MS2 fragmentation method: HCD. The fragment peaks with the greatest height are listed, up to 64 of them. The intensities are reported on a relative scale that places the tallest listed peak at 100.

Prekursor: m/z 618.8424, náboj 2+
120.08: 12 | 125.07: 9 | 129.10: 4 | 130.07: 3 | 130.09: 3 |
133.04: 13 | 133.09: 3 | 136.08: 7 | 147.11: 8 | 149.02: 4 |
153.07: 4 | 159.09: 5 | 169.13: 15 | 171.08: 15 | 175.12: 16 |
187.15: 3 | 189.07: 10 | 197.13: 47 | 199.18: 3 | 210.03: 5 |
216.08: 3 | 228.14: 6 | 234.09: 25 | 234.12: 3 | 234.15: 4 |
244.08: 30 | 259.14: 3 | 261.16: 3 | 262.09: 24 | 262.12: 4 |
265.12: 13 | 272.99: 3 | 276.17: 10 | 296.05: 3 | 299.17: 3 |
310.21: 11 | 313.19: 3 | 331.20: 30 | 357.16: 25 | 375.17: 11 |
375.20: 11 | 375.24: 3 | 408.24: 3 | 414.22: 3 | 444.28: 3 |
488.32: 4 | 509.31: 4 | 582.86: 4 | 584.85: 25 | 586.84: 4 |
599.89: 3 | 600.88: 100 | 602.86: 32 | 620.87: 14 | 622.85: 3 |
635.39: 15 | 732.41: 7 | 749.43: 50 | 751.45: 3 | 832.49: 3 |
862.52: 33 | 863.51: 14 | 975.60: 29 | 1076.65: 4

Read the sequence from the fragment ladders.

Precursor: m/z 618.8424; charge: 2+; neutral mass: 1235.670 Da.

y ladder (C-terminus first), start = water + proton (19.018):
y1 175.12: +156.10 = R
y2 276.17: +101.05 = T
y4 488.32: +212.15 = a gap, perhaps L/I + V
y5 635.39: +147.07 = F
y6 749.43: +114.04 = N
y7 862.52: +113.09 = L/I
y8 975.60: +113.08 = L/I
y9 1076.65: +101.05 = T
Delta (MH+ - last y): 160.03 = C(+57.02)

Beginning at a proton (1.007), read the b ions from the N-terminus:
b2 262.09: +261.08 = a gap, perhaps C(+57.02) + T, or M(+15.99) + N
b3 375.17: +113.08 = L/I

Sequence with mass gaps: C[Carbamidomethyl]TLLNF[212.15 Da]TR. Mass does not tell L from I, so L stands for either.

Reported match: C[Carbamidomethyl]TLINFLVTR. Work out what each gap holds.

LV accounts for the 212.15 gap (calc. 212.152).
The whole peptide comes to 1235.670 Da, against 1235.670 measured.

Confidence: 99%
Ions assigned:
F immonium: 120.08
a1: 133.04
y1: 175.12
a2: 234.09
b2-H2O: 244.08
y2-NH3: 259.14
b2: 262.09
y2: 276.17
b3-H2O: 357.16
b3: 375.17
int. INF: 375.20
y4: 488.32
y5: 635.39
y6-NH3: 732.41
y6: 749.43
y7: 862.52
y8: 975.60
y9: 1076.65